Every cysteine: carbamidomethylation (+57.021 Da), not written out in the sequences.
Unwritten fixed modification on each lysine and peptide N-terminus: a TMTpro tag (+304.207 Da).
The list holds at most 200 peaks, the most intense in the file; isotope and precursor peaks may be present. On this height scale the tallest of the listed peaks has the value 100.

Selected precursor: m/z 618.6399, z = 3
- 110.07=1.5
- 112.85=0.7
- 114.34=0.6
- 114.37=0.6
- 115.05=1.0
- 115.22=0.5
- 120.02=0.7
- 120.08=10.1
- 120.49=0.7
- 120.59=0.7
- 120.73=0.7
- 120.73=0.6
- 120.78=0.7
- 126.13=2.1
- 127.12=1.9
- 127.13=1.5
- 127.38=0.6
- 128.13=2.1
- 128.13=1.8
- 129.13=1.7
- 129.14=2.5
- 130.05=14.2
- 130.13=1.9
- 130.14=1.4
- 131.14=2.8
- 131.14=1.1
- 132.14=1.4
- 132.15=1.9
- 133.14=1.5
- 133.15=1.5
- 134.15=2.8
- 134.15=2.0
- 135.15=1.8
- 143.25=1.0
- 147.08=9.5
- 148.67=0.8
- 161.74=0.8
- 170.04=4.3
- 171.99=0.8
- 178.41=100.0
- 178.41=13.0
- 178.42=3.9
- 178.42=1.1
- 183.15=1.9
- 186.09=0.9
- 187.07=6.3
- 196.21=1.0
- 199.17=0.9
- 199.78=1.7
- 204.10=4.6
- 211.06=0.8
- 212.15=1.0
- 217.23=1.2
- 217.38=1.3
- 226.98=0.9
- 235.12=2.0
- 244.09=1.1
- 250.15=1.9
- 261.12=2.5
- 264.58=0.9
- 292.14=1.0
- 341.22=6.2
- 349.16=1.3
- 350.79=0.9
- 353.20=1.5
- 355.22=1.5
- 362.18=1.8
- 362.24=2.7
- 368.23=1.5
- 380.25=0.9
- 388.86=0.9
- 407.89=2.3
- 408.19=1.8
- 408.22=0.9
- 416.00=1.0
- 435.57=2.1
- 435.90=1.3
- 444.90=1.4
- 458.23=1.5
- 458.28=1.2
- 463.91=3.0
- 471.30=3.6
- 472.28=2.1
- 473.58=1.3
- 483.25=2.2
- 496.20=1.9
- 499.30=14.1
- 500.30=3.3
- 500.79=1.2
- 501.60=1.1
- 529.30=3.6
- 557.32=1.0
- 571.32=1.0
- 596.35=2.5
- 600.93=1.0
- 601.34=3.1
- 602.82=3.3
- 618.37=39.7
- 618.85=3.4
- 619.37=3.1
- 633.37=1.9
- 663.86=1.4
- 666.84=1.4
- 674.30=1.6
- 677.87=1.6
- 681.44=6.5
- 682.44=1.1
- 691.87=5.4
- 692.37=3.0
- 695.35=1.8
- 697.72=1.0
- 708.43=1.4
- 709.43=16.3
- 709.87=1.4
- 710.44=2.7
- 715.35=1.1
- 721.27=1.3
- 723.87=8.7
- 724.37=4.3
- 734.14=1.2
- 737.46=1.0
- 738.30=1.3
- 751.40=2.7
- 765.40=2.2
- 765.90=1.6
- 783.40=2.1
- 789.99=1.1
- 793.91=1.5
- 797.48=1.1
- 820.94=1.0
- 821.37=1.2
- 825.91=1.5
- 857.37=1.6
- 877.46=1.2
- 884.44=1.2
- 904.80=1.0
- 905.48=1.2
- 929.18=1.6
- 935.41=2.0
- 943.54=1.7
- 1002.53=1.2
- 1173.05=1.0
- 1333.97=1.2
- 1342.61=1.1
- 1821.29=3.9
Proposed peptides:
* GHPIPHGGM(ox)QGGFGGQ (high)
Calculated mass: 1852.8963 Da
Error: +0.8 ppm
Share of listed intensity explained: 35%
Cleavages seen: 14 of 15
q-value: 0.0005
Source protein: Scaffold attachment factor B1 (SAFB, Q15424)
Organism: Homo sapiens
Measured neutral mass: 1852.898 Da
Ions assigned: 147.08 is y1 +Q, 204.10 is y2 +G, 261.12 is y3 +G, 408.19 is y4 +F, 362.24 is b1 +G, 499.30 is b2 +H, 250.15 is b2^2, 596.35 is b3 +P, 709.43 is b4 +I, 355.22 is b4^2, 943.54 is b6 +PH, 472.28 is b6^2, 500.79 is b7^2 +G, 529.30 is b8^2 +G, 602.82 is b9^2 +M(ox), 666.84 is b10^2 +Q, 695.35 is b11^2 +G, 723.87 is b12^2 +G, 825.91 is b14^2 +FG, 186.09 is y2-H2O, 187.07 is y2-NH3, 244.09 is y3-NH3, 715.35 is b12-NH3^2, 471.30 is a2, 681.44 is a4, 292.14 is PHG internal, 349.16 is PHGG internal, 496.20 is PHGGM(ox) internal, 110.07 is Imm-H, 120.08 is Imm-F, 126.13 is reporter ion, 127.12 is reporter ion, 127.13 is reporter ion, 128.13 is reporter ion, 128.13 is reporter ion, 129.13 is reporter ion, 129.14 is reporter ion, 130.13 is reporter ion, 130.14 is reporter ion, 131.14 is reporter ion, 131.14 is reporter ion, 132.14 is reporter ion, 132.15 is reporter ion, 133.14 is reporter ion, 133.15 is reporter ion, 134.15 is reporter ion, 134.15 is reporter ion, 135.15 is reporter ion, 500.30 is b2 M+1, 682.44 is a4 M+1, 710.44 is b4 M+1, 724.37 is b12^2 M+1

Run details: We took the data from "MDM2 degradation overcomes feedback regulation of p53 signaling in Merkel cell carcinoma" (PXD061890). The specimen is from Homo sapiens. enzyme=trypsin. Recorded with HCD fragmentation (instrument: Orbitrap Fusion Lumos).